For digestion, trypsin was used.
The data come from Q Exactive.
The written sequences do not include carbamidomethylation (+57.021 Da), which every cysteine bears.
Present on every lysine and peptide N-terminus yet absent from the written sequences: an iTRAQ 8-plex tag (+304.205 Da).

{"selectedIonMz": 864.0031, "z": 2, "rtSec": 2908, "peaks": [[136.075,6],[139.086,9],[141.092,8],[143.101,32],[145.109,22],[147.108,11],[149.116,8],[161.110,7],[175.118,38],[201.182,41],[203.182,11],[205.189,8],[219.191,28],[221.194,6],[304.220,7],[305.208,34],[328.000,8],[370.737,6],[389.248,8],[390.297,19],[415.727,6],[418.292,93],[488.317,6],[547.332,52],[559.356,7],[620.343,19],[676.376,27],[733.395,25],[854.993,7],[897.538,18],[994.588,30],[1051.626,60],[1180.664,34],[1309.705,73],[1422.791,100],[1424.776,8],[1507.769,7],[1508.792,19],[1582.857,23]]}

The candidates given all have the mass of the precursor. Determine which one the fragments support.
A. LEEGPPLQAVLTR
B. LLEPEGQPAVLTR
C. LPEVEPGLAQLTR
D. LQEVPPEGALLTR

A: LEEGPPLQAVLTR. b and y ions matched to peaks: 13 for A, 6 for B, 4 for C and 4 for D.

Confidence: 99%
Fragment matches:
* 418.292 = b1
* 1309.705 = y12
* 1051.626 = y10
* 547.332 = b2
* 175.118 = y1
* 1180.664 = y11
* 305.208 = whole tag
* 994.588 = y9
* 676.376 = b3
* 733.395 = b4
* 390.297 = a1
* 897.538 = y8
* 389.248 = y3
* 854.993 = p-H2O 2+
* 559.356 = y5
* 488.317 = y4